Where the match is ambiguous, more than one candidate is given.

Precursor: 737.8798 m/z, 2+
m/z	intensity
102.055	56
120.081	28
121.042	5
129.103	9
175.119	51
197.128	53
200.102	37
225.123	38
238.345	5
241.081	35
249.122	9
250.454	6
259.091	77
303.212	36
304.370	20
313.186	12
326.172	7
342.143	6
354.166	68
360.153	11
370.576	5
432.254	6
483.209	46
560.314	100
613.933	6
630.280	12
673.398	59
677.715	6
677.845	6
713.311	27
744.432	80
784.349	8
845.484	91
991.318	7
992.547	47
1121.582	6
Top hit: (pyro)-QIEEFTALGAEKR
Match confidence: confident, 99%
Formula: C65H103N17O22
Mass error: -0.9 ppm
Intensity explained: 88%
Backbone bonds with an ion: 10 of 12
Source protein: Thioredoxin domain-containing protein (PCOR1329_LOCUS41699, A0ABN9TRR8)
Location: 90-102
Order not shown by the fragments: Q1-I2, G9-A10
Peak labels: imm. E at 102.055, imm. F at 120.081, y1 at 175.119, a2 at 197.128, b2 at 225.123, internal-EE-H2O at 241.081, internal-FT at 249.122, internal-EE at 259.091, y2 at 303.212, internal-ALGA at 313.186, a3 at 326.172, b3 at 354.166, y3 at 432.254, b4 at 483.209, y5 at 560.314, b5 at 630.280, y6 at 673.398, b6-H2O at 713.311, y7 at 744.432, b7-H2O at 784.349, y8 at 845.484, y9 at 992.547, y10 at 1121.582

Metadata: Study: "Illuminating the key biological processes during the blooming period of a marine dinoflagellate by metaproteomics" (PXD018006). The analysed material came from Prorocentrum donghaiense. Conditions of this sample: material: cells (field phytoplankton); setting: coastal sea, dinoflagellate bloom area; extract: tryptic peptides, high-pH reversed-phase fraction. Protease: trypsin. Acquisition details: instrument Q Exactive HF, fragmentation HCD.